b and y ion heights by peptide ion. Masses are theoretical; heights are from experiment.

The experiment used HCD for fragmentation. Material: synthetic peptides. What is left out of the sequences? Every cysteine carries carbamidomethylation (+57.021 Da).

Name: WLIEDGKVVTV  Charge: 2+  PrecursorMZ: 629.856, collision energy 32
118.086 152 y1
219.134 786 y2
300.171 999 b2
413.255 94 b3
602.387 125 y6
717.414 242 y7
842.441 241 b7
846.457 310 y8
941.509 253 b8
959.541 503 y9
1040.578 90 b9
1072.625 136 y10

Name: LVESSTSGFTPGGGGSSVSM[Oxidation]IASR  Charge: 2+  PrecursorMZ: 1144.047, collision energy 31
175.119 68 y1
213.160 120 b2
262.151 74 y2
333.188 140 y3
342.202 75 b3
429.234 41 b4
446.272 48 y4
516.266 35 b5
593.308 47 y5
639.809 90 y14++
680.340 124 y6
690.333 42 y15++
761.368 38 b8
866.440 43 y8
973.450 68 y21++
1009.484 46 b10
1010.494 77 y10
1067.515 32 y11
1124.536 53 y12
1181.558 77 y13
1278.611 999 y14
1379.658 247 y15
1526.727 64 y16
1583.748 90 y17

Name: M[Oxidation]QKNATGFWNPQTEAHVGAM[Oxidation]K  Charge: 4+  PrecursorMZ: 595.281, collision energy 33
147.113 146 y1
276.101 62 b2
294.148 68 y2
365.185 54 y3
365.189 54 y7++
395.529 324 y11+++
422.207 221 y4
447.711 37 b8++
480.234 76 y9++
518.239 77 b4
521.275 126 y5
540.750 49 b9++
544.264 61 y10++
589.276 102 b5
592.790 999 y11++
649.812 176 y12++
658.334 124 y6
690.324 56 b6
729.371 99 y7
742.851 63 y13++
747.345 174 b7
858.414 112 y8
894.414 256 b8
959.461 231 y9
1184.573 88 y11

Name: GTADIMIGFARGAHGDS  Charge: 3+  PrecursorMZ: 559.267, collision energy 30
106.050 278 y1
159.076 472 b2
230.114 27 b3
278.098 16 y3
345.140 215 b4
415.157 145 y4
458.225 70 b5
459.215 55 y9++
487.726 362 y10++
543.216 22 y6
544.268 658 y11++
609.788 999 y12++
666.330 371 y13++
699.317 30 y7
723.843 403 y14++
759.362 488 y15++
759.371 488 b8
770.354 85 y8
917.422 54 y9
974.444 470 y10
1087.528 171 y11
1218.568 61 y12

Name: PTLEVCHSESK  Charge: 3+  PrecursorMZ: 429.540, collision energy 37
147.113 450 y1
182.097 33 y3++
199.108 557 b2
234.145 999 y2
294.143 72 y5++
312.192 132 b3
363.187 159 y3
374.158 164 y6++
419.200 34 b7++
423.692 127 y7++
441.234 346 b4
450.219 783 y4
488.214 62 y8++
527.237 31 b9++
540.303 83 b5
544.756 48 y9++
587.278 702 y5
747.309 628 y6
846.377 426 y7
975.420 462 y8
1088.504 37 y9

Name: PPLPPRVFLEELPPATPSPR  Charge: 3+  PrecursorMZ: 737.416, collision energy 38
175.119 156 y1
195.113 179 b2
272.172 85 y2
308.197 155 b3
363.201 193 y7++
405.250 51 b4
411.727 527 y8++
456.257 293 y4
509.316 32 b9++
557.304 130 y5
573.837 75 b10++
628.341 202 y6
638.358 295 b11++
694.900 42 b12++
725.394 759 y7
727.388 68 y13++
743.427 29 b13++
822.447 999 y8
903.499 48 y16++
935.531 94 y9
952.025 517 y17++
1008.568 139 y18++
1057.094 387 y19++
1064.573 97 y10
1146.667 72 b10
1275.710 294 b11
1388.794 82 b12
1453.769 33 y13

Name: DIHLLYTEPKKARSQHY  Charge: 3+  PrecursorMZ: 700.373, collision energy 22
182.081 198 y1
319.140 61 y2
366.177 515 b3
479.261 329 b4
557.809 447 y9++
592.345 211 b5
672.855 204 y11++
754.386 581 y12++
755.409 71 b6
810.928 859 y13++
867.470 999 y14++
936.000 256 y15++
985.499 88 b8

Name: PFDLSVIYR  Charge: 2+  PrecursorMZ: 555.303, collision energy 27
175.119 69 y1
245.128 313 b2
338.182 61 y2
360.155 479 b3
451.266 121 y3
473.239 83 b4
550.335 142 y4
560.271 40 b5
637.367 399 y5
750.451 302 y6
865.478 999 y7
1012.546 545 y8